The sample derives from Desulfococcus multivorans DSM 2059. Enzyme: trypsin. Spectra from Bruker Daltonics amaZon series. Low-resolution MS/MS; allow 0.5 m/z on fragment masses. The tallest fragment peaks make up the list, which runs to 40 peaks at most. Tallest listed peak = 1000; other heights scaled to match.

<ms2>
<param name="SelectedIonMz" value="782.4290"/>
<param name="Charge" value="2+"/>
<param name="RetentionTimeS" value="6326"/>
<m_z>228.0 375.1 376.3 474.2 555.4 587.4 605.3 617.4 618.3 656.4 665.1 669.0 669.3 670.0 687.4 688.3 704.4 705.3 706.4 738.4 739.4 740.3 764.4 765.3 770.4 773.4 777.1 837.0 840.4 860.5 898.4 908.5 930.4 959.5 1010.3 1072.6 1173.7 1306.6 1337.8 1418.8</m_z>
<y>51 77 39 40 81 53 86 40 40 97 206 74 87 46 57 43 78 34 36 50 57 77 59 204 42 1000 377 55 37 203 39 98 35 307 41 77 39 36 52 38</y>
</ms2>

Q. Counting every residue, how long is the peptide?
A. 13 residues in total.

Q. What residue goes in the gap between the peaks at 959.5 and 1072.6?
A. They sit 113.1 apart, and that matches leucine or isoleucine (L/I) (residue mass 113.1).

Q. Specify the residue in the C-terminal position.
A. Lysine (K)

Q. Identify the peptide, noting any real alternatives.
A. LNYTLVNEEIVEK
Confidence in the match: very strong

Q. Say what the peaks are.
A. 375.1 (y3), 617.4 (y5), 860.5 (y7), 959.5 (y8), 1072.6 (y9), 1173.7 (y10), 669.3 (y11 2+), 228.0 (b2), 605.3 (b5), 704.4 (b6), 474.2 (b4-H2O), 687.4 (b6-NH3), 930.4 (b8-NH3), 773.4 (precursor-H2O 2+), 705.3 (b6 M+1)

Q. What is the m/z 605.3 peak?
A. The signal at m/z 605.3 is annotated b5: the first 5 residues (LNYTL), charge 1+.